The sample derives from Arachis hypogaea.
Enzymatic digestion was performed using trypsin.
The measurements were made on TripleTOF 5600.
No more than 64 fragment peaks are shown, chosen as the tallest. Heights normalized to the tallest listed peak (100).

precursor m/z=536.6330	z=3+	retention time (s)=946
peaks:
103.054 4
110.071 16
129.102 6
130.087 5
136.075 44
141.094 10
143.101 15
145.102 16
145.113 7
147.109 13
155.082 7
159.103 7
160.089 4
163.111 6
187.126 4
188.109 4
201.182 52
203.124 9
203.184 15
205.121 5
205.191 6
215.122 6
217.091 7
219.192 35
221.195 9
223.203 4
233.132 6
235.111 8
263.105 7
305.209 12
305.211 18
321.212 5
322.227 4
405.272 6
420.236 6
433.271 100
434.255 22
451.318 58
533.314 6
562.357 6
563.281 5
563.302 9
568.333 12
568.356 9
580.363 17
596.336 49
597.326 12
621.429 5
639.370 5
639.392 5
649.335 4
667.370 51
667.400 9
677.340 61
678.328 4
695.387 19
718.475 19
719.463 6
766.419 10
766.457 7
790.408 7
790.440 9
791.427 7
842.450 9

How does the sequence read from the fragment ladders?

The neutral mass is 1606.877 Da for the 3+ precursor at m/z 536.6330.

The y ions, taken from the C-terminus, build up from water plus a proton (19.018):
y1 451.318: +432.300 = K(+304.21)
y2 580.363: +129.045 = E
y3 695.387: +115.024 = D
y4 842.450: +147.063 = F
From the final y ion to the full peptide (MH+): 765.43 = a gap of unknown composition

b series, reading in from the N-terminus, initial value a proton (1.007):
b1 433.271: +432.264 = Q with the terminal +304.21
b2 596.336: +163.065 = Y
b3 667.370: +71.034 = A

Given the precursor mass, the b ion at 667.370 and the y ion at 842.450 break bonds that are 99.07 apart: V

The assignment is (+304.21)-QYAVFDEK(+304.21), and calculation gives its mass as 1606.882 Da.

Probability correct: 99%
Identified fragments: 451.318 y1+ +K(+304.21), 580.363 y2+ +E, 695.387 y3+ +D, 842.450 y4+ +F, 433.271 b1+ +(+304.21)-Q, 596.336 b2+ +Y, 667.370 b3+ +A, 405.272 a1+, 568.333 a2+, 639.370 a3+, 263.105 internal FD, 136.075 imm Y, 305.211 cleaved tag